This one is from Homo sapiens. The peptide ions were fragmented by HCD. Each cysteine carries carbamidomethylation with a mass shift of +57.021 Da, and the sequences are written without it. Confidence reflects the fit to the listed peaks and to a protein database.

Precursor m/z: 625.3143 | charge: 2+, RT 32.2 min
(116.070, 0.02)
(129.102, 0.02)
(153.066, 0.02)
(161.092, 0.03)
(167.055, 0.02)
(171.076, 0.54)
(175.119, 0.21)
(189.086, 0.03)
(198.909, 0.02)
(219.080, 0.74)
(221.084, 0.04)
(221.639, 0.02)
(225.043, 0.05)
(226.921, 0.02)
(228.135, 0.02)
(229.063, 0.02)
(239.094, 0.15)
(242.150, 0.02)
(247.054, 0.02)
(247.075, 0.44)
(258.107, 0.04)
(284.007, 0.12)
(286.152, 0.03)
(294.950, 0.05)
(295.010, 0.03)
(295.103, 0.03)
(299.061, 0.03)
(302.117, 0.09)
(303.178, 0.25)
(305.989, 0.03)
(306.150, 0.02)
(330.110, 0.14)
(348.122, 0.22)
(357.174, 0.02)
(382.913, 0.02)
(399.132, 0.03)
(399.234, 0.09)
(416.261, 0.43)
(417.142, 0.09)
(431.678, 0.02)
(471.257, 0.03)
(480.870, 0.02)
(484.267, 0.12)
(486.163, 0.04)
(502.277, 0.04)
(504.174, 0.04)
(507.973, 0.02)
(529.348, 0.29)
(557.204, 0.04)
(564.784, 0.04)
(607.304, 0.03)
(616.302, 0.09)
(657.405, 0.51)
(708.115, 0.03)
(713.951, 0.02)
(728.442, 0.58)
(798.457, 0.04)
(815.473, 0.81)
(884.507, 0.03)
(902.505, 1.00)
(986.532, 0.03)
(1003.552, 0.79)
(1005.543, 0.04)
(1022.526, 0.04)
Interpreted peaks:
- y1 +R, 175.119
- y2 +Q, 303.178
- y3 +I, 416.261
- y4 +I, 529.348
- y5 +Q, 657.405
- y6 +A, 728.442
- y7 +S, 815.473
- y8 +S, 902.505
- y9 +T, 1003.552
- y9 2+, 502.277
- b2 +N(deam)M, 247.075
- b3 +T, 348.122
- y2-NH3, 286.152
- y3-NH3, 399.234
- y9-NH3, 986.532
- b2-H2O, 229.063
- b3-H2O, 330.110
- b4-H2O, 417.142
- b5-H2O, 504.174
- a2, 219.080
- internal TS-CO, 161.092
- internal TS-H2O, 171.076
- internal TS, 189.086
- internal QI, 242.150
Ranked matches:
* N(deam)MTSSAQIIQR 0.99
PTMs: deamidation on N1
Molecular formula: C50H88N16O19S
Theoretical neutral mass: 1248.6132 Da
Precursor error: +0.6 ppm
Bond coverage: 9 of 10
Protein: RNA-binding protein 7 (RBM7, Q9Y580)
Organism: Homo sapiens
Measured neutral mass: 1248.614 Da